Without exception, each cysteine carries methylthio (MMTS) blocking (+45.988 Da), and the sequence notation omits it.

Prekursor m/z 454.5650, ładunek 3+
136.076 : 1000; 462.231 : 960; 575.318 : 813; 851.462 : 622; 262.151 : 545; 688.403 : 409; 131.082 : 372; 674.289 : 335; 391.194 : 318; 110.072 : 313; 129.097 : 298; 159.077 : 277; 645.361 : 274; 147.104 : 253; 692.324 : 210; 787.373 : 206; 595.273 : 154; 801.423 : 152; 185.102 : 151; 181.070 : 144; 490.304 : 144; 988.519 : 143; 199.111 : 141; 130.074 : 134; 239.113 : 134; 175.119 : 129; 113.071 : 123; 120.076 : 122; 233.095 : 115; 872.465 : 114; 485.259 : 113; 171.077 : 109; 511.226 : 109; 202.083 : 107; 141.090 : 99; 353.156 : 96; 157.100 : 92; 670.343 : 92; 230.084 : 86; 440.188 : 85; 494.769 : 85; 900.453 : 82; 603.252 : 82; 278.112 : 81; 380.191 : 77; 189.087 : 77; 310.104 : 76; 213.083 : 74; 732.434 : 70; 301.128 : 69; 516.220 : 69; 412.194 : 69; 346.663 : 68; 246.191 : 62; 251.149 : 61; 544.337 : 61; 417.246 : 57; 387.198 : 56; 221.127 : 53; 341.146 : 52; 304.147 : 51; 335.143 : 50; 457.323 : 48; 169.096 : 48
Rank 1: ASNTHYILAESR - 0.99
PTMs: none
Precursor error: -0.3 ppm
Share of listed intensity explained: 63%
Order not fixed by the main ion series: A1-S2, N3-T4
Annotation:
* 110.072 = Imm-H
* 131.082 = a2
* 136.076 = Imm-Y
* 159.077 = b2
* 175.119 = y1
* 202.083 = int SN
* 239.113 = int TH
* 262.151 = y2
* 301.128 = int HY
* 353.156 = int NTH
* 391.194 = y3
* 440.188 = int SNTH
* 462.231 = y4
* 494.769 = y8²⁺
* 511.226 = b5
* 516.220 = int NTHY
* 575.318 = y5
* 674.289 = b6
* 688.403 = y6
* 787.373 = b7
* 851.462 = y7
* 872.465 = a8
* 900.453 = b8
* 988.519 = y8

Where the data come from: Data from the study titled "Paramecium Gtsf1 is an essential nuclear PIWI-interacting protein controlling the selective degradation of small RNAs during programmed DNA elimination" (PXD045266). Sampled organism(s): Paramecium triaurelia. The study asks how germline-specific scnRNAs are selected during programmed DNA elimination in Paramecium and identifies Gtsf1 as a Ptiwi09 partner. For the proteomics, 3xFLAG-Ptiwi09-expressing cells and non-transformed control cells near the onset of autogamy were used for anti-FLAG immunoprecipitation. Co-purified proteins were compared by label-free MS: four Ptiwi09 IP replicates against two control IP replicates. Sample conditions: strain: 51; material: whole cells; time: about 1.5 h before onset of autogamy; extract: anti-FLAG immunoprecipitation. Digestion of the proteins employed trypsin. Tandem mass spectra were obtained on LTQ Orbitrap Elite.